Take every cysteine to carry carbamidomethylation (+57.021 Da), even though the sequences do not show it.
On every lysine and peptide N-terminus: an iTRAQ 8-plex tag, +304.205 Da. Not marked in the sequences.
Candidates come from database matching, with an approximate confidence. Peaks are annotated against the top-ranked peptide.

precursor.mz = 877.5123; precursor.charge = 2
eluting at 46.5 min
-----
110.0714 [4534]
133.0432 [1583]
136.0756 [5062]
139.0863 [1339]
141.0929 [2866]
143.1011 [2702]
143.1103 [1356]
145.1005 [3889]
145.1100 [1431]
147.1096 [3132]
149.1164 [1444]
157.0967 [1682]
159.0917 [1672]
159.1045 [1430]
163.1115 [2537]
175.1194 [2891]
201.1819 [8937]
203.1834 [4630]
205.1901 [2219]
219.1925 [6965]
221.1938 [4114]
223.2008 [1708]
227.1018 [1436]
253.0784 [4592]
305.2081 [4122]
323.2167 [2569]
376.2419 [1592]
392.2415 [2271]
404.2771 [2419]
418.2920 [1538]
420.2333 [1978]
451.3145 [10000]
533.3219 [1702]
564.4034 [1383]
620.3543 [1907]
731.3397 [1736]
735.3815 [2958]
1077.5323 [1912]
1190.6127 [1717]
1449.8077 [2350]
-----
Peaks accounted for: y1 451.3145, y2 564.4034, b1 392.2415, b3 620.3543, b4 735.3815, b7 1077.5323, b8 1190.6127
Assignment: SIDDVENLIK
Reliability: 99%
Next best: none
Modifications: only the fixed ones
Molecular formula: C63[13C]14H132N18[15N]2O25
Calculated mass: 1753.0083 Da
Precursor error: +1.0 ppm
Backbone bonds with an ion: 6 of 9
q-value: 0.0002
Species: Penaeus vannamei
Neutral mass: 1753.010 Da
Order taken from the database: I2-D3, V5-N7

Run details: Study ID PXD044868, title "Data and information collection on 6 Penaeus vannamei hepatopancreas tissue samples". The analysed material came from Penaeus vannamei. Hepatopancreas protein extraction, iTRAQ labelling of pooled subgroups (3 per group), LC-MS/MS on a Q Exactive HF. Sample details: material: hepatopancreas; treatment: white spot syndrome virus infection; time: 12 h post infection. The protease here was trypsin. MS instrument: Q Exactive HF.